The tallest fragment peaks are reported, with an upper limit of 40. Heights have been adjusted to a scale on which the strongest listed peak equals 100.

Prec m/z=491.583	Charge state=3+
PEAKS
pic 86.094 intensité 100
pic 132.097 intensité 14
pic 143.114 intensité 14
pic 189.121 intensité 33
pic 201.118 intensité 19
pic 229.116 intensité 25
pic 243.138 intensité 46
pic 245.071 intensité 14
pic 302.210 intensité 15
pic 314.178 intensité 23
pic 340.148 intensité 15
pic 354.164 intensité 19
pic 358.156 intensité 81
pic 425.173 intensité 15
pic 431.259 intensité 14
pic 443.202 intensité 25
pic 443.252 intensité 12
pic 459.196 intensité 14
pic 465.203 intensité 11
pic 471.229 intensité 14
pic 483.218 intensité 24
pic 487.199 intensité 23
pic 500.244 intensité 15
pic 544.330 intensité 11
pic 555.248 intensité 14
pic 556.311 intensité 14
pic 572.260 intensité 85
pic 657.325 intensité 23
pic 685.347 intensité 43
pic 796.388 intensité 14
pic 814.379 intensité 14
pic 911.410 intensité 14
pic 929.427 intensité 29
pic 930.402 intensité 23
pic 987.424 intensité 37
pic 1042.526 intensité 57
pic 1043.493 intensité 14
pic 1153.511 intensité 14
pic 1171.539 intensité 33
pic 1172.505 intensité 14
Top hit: ALEEELEDLELGL (prob. 99%)
Modifications: none
Elemental formula: C64H105N13O26
Intensity explained: 38%
Cleavages seen: 6 of 12
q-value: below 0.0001
Protein match: Partner of Y14 and mago (PYM1, Q9BRP8)
Organism: Homo sapiens
Order not shown by the fragments: A1-E5, L9-E10, G12-L13
Identified fragments:
- 86.094: imm(L/I)
- 572.260: b5
- 685.347: b6
- 189.121: y2
- 1171.539: b10
- 929.427: b8
- 302.210: y3
- 1153.511: b10-H2O
- 911.410: b8-H2O
- 814.379: b7
- 544.330: y5

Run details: The sample was obtained from Homo sapiens. Tryptic peptides from 4 µg cell lysate, injected onto 2 m monolithic silica C18 capillary column (100 µm i.d.), 8 h gradient at 500 nL/min, TripleTOF 5600. Sample details: material: induced pluripotent stem cells; strain: 32R1-P32. The peptides result from digestion with trypsin. The instrument used was TripleTOF 5600.